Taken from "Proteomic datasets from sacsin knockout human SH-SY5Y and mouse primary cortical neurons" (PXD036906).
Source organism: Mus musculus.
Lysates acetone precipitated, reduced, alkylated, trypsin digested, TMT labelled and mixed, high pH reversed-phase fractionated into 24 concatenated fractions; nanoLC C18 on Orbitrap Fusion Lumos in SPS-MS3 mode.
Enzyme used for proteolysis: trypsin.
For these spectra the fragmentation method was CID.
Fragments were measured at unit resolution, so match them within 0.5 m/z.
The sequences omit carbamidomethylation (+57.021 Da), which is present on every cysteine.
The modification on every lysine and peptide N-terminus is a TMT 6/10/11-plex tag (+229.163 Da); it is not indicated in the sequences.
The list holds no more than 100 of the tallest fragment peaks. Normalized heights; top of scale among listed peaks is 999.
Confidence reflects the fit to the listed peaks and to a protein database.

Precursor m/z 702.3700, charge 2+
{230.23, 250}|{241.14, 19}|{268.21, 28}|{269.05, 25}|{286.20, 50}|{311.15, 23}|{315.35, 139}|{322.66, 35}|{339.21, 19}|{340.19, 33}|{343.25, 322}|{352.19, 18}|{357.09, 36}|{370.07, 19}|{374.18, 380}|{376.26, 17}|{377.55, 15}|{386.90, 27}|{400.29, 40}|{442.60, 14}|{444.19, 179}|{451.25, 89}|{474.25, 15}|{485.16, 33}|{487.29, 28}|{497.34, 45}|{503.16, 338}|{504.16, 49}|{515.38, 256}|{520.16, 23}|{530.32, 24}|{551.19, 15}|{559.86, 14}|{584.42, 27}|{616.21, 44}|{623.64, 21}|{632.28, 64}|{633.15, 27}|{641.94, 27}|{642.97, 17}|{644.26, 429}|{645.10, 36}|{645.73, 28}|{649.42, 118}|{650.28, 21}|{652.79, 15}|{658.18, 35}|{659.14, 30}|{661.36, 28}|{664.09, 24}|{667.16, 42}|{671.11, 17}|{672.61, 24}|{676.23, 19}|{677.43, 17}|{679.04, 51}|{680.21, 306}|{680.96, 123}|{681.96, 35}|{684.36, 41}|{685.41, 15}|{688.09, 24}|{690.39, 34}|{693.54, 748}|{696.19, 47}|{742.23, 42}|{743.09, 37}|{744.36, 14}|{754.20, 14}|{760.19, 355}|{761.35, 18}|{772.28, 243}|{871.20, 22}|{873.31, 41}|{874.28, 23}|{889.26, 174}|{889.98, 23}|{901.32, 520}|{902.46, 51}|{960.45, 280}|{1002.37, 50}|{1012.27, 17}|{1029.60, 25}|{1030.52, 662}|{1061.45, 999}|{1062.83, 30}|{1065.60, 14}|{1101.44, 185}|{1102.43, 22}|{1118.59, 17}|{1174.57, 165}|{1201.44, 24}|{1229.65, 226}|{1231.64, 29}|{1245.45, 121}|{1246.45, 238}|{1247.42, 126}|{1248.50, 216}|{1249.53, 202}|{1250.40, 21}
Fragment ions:
374.18  y_3 +AQR
503.16  y_4 +E
632.28  y_5 +E
760.19  y_6 +Q
889.26  y_7 +E
960.45  y_8 +A
1061.45  y_9 +T
343.25  b_1 +I
444.19  b_2 +T
515.38  b_3 +A
644.26  b_4 +E
772.28  b_5 +Q
901.32  b_6 +E
1030.52  b_7 +E
1101.44  b_8 +A
1229.65  b_9 +Q
357.09  y_3-NH3
485.16  y_4-H2O
742.23  y_6-H2O
871.20  y_7-H2O
497.34  b_3-H2O
315.35  a_1
487.29  a_3
616.21  a_4
693.54  p-H2O++
504.16  y_4 13C
633.15  y_5 13C
645.10  b_4 13C
761.35  y_6 13C
902.46  b_6 13C
1102.43  b_8 13C
Best match: ITAEQEEAQR (prob. 0.99)
PTMs: only the fixed ones
Chemical formula: C55[13C]4H99N16[15N]O22
Mass error: -0.0 ppm
Explained intensity: 67%
Stretches of unproven order: none